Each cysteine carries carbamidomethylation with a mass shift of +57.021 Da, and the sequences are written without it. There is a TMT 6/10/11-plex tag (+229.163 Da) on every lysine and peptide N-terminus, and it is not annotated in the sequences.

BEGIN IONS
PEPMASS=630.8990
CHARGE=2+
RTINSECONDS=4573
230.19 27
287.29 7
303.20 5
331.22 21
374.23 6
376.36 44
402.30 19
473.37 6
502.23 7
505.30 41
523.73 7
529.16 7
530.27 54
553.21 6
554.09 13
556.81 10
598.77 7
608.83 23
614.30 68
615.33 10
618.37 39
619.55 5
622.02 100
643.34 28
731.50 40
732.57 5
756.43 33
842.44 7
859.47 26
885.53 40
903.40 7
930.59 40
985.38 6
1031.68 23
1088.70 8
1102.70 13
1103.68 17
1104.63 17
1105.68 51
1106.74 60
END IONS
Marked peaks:
| m/z | ion |
|---|---|
| 303.20 | a(1) |
| 331.22 | b(1) |
| 374.23 | a(2) |
| 376.36 | y(1) |
| 402.30 | b(2) |
| 502.23 | a(3) |
| 505.30 | y(2) |
| 530.27 | b(3) |
| 618.37 | y(3) |
| 619.55 | y(3) isotope |
| 622.02 | p-H2O 2+ |
| 643.34 | b(4) |
| 731.50 | y(4) |
| 732.57 | y(4) isotope |
| 756.43 | b(5) |
| 842.44 | y(5)-NH3 |
| 859.47 | y(5) |
| 885.53 | b(6) |
| 930.59 | y(6) |
Peptide: TAQLIEK [0.99]
Calculated monoisotopic mass: 1259.7855 Da
Mass error: -1.6 ppm
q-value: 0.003
Measured neutral mass: 1259.783 Da
Residues the ladder does not order: none

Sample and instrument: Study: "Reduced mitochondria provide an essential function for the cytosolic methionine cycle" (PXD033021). The sample material stems from Paratrimastix pyriformis. Digested with trypsin. The mass spectrometer used was Orbitrap Fusion, with CID as the fragmentation method. Fragment m/z values are accurate only to about 0.5.